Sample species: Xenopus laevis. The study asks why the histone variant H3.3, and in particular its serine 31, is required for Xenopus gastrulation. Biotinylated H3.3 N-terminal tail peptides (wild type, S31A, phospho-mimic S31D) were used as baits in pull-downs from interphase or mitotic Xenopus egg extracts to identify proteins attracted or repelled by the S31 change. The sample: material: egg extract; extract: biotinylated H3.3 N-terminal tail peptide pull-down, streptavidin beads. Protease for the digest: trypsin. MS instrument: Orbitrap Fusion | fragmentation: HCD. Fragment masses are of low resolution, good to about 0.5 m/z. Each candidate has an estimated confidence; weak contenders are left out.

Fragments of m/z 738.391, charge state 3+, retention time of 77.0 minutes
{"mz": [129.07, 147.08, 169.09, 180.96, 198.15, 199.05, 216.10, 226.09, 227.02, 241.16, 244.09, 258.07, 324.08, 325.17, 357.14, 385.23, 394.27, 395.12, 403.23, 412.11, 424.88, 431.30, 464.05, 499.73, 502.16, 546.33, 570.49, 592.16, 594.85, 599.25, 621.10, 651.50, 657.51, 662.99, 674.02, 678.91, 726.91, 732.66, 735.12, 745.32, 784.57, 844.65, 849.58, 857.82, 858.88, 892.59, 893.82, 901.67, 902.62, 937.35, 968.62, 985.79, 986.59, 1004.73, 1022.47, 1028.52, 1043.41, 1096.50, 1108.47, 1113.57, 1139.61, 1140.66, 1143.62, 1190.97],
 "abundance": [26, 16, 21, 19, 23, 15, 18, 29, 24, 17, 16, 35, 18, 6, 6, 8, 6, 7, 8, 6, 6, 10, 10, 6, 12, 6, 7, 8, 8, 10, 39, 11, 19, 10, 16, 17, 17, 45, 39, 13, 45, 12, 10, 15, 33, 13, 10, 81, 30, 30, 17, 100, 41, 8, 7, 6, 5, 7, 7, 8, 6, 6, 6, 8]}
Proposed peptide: QDPASFVLDTPREVINGNIK [98%]
Chemical formula: C97H157N27O32
Protein's organism: Xenopus laevis
Residues the ladder does not order: L8-D9, P11-N16, G17-I19
Peak identities: y1 +K = 147.08, y4 +GNI = 431.30, y10 = 1139.61, y10²⁺ = 570.49, y11²⁺ +T = 621.10, y13²⁺ +LD = 735.12, y14²⁺ +V = 784.57, y15²⁺ +F = 857.82, y16²⁺ +S = 901.67, y17²⁺ +A = 937.35, y18²⁺ +P = 985.79, y18³⁺ = 657.51, y19²⁺ +D = 1043.41, b2 +QD = 244.09, b4 +PA = 412.11, b7 +SFV = 745.32, y1-H2O = 129.07, y3-NH3 = 357.14, b2-H2O = 226.09, b3-NH3 = 324.08, b4-H2O = 394.27, b4-NH3 = 395.12, b18-H2O²⁺ = 968.62, a2 or y4²⁺ = 216.10, precursor-H2O³⁺ = 732.66